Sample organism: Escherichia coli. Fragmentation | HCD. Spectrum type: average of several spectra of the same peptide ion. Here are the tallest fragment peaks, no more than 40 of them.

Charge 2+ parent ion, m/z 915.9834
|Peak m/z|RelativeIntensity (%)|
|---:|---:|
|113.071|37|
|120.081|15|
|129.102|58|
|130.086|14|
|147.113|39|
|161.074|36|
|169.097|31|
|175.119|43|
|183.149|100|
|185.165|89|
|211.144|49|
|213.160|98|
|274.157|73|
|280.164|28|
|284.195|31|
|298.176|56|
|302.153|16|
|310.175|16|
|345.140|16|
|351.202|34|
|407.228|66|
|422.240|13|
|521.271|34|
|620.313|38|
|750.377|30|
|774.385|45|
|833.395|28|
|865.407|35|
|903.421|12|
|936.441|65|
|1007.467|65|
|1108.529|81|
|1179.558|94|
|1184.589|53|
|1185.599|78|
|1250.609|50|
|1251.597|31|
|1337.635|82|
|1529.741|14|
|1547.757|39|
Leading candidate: VIAPLSAATAADQTNPYK, confident
Mods: none
Theoretical neutral mass: 1829.9523 Da
Stretches of unproven order: V1-I2, P4-L5, Q13-T14
Peak identities: y1 = 147.113, y2 = 310.175, y3 = 407.228, y4 = 521.271, y6 = 750.377, y7 = 865.407, y8 = 936.441, y9 = 1007.467, y10 = 1108.529, y11 = 1179.558, y12 = 1250.609, y13 = 1337.635, y15 = 1547.757, y15²⁺ = 774.385, b2 = 213.160, b3 = 284.195, y1-H2O = 129.102, y1-NH3 = 130.086, y15-H2O = 1529.741, a2 = 185.165, int. AP = 169.097, int. PL-CO = 183.149, int. PL = 211.144, int. PLS-H2O = 280.164, int. PLS = 298.176, int. DQT = 345.140, y12 isotope = 1251.597